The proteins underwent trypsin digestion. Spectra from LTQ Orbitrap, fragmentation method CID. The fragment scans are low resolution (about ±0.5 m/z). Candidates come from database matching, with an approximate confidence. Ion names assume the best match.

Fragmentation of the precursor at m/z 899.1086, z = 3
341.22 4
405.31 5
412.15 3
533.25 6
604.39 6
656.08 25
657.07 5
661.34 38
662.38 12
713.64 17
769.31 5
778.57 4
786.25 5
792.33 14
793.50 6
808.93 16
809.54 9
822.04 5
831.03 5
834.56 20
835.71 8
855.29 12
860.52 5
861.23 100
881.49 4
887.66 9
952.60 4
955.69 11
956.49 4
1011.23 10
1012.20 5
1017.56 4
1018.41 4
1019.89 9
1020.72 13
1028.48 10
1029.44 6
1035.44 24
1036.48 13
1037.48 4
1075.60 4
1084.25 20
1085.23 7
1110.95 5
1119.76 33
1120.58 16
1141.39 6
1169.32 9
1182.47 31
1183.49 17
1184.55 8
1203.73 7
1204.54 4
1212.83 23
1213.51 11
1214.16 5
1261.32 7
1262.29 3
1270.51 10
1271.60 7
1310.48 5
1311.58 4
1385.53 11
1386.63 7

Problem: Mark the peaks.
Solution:
y3: 405.31
y4: 533.25
y5: 604.39
y11^2+: 656.08
y6: 661.34
y6 13C: 662.38
y12^2+: 713.64
b8: 786.25
y7: 792.33
y7 13C: 793.50
y21^3+: 808.93
b15^2+: 831.03
y14^2+: 834.56
y23^3+: 861.23
b9-H2O: 881.49
b17^2+: 952.60
y16^2+: 955.69
y17^2+: 1019.89
b10: 1028.48
b10 13C: 1029.44
y9: 1035.44
y9 13C: 1036.48
y18^2+: 1084.25
y19^2+: 1119.76
y20^2+: 1169.32
y10: 1182.47
y10 13C: 1183.49
y21^2+: 1212.83
b12: 1270.51
b12 13C: 1271.60
y11: 1310.48
y11 13C: 1311.58
b13: 1385.53
b13 13C: 1386.63

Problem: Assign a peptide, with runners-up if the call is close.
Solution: DGVSVAKEIELEDKFENMGAQMVR 99%

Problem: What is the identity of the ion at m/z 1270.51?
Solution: Peak m/z 1270.51 -> b12: the first 12 residues (DGVSVAKEIELE), charge 1+.

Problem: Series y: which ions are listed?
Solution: y3, y4, y5, y6, y7, y9, y10, y11, y12, y14, y16, y17, y18, y19, y20, y21 and y23.